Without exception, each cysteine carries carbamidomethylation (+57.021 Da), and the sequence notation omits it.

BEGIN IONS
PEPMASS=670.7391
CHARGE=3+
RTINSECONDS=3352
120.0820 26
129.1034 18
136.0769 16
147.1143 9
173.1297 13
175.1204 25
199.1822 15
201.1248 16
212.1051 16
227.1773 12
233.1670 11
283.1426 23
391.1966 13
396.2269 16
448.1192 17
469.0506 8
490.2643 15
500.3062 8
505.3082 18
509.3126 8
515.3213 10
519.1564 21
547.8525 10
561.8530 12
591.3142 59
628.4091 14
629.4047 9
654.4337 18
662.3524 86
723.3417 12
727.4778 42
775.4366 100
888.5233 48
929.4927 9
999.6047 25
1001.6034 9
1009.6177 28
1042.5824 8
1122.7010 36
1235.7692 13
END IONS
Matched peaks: 175.1204 y_1 +R | 391.1966 y_3 +TD | 490.2643 y_4 +V | 591.3142 y_5 +T | 662.3524 y_6 +A | 775.4366 y_7 +I | 888.5233 y_8 +I | 1001.6034 y_9 +L | 515.3213 b_5 | 628.4091 b_6 +L | 727.4778 b_7 +V | 1009.6177 b_10 +PNA | 505.3082 b_10^2 | 1122.7010 b_11 +L | 561.8530 b_11^2 | 1235.7692 b_12 +I | 173.1297 int. TV-CO | 199.1822 int. LL-CO | 201.1248 int. TV | 212.1051 int. PN | 227.1773 int. LL | 283.1426 int. PNA | 396.2269 int. PNAL | 509.3126 int. PNALI
Suggested sequence: TKTALLVPNALIIATVTDR
Confidence: 0.98
Elemental formula: C90H160N24O27; Monoisotopic mass: 2009.1885 Da; Precursor error: +3.5 ppm; Intensity explained: 74%; Backbone bonds with an ion: 11 of 18; Protein's organism: Homo sapiens; Neutral mass: 2009.195 Da; Residues the ladder does not order: T1-L5, P8-A10, T17-D18

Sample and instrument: Sample from Homo sapiens. Digestion protease: trypsin. The experiment used HCD for fragmentation.